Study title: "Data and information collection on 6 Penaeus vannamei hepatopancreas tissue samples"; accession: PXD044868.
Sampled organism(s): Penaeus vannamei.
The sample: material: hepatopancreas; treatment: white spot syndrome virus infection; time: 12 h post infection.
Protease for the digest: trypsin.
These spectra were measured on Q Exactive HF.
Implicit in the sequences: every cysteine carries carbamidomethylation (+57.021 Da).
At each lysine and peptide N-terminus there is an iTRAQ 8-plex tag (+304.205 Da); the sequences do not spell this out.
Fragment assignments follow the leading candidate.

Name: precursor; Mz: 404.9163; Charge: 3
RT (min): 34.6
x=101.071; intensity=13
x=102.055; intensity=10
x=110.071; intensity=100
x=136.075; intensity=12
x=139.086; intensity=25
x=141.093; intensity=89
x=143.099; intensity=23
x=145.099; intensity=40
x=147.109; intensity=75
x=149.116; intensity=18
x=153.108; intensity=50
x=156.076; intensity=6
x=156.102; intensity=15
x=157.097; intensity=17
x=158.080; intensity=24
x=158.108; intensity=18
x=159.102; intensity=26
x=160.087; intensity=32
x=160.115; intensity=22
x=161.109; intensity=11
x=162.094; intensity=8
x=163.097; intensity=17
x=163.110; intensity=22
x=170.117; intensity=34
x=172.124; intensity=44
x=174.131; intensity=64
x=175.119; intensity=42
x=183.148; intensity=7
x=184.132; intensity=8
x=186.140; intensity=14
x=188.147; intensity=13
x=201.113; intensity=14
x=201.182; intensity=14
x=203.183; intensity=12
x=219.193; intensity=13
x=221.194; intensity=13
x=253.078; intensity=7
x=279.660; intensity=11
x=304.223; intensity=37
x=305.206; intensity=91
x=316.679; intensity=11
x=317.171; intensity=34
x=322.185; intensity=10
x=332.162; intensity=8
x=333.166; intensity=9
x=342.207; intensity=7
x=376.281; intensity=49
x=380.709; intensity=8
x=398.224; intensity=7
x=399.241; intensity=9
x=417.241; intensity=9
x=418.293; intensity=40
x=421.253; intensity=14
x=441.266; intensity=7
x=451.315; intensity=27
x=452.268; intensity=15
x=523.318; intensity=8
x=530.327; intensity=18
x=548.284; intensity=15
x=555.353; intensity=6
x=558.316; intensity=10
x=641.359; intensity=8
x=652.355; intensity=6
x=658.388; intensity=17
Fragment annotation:
101.07,imm. Q
102.06,imm. E
110.07,imm. H
175.12,y1
342.21,b3++
398.22,y6++
399.24,parent-NH3+++
417.24,y3
418.29,b1
530.33,y4
555.35,b2
641.36,y5-NH3
658.39,y5
Proposed peptide: IHQLLER [0.98]
Modifications: only the fixed ones
Monoisotopic mass: 1211.7293 Da
Share of listed intensity explained: 19%
Bonds covered: 5 of 6
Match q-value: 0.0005